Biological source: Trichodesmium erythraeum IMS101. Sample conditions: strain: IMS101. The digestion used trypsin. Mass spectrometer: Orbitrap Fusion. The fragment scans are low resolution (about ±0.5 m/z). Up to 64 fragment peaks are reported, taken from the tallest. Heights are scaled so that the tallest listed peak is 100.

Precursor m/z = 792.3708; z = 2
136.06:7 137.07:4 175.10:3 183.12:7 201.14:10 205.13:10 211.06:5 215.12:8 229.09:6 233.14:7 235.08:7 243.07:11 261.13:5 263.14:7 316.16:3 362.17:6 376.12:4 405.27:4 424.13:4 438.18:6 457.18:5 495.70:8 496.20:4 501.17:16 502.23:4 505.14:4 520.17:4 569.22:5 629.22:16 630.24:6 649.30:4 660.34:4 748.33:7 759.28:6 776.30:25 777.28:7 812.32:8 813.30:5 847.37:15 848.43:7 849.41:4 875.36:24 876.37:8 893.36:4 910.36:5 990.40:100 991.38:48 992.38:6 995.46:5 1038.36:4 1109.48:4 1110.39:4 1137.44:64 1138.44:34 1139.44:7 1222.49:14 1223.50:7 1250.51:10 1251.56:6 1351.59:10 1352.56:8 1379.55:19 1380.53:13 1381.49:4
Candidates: {"DRNDQFVDFIEVS": "near certain"}
Modified residues: none | Formula: C69H102N18O25 | Calculated mass: 1582.7264 Da | Error: +0.4 ppm | Bond coverage: 8 of 12 | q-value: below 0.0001 | From protein: Uncharacterized protein (Tery_0600, Q118N0) | Location: 621-633 | Protein's organism: Trichodesmium erythraeum
Matched peaks: y(2) 205.13, b(4) 501.17, b(5) 629.22, b(6) 776.30, b(7) 875.36, b(8) 990.40, b(8)++ 495.70, b(9) 1137.44, b(10) 1250.51, b(11) 1379.55, y(3)-H2O 316.16, b(6)-NH3 759.28, a(6) 748.33, a(7) 847.37, a(9) 1109.48, a(10) 1222.49, a(11) 1351.59, b(4) M+1 502.23, b(5) M+1 630.24, b(6) M+1 777.28, b(7) M+1 876.37, b(8) M+1 991.38, b(9) M+1 1138.44, b(10) M+1 1251.56, b(11) M+1 1380.53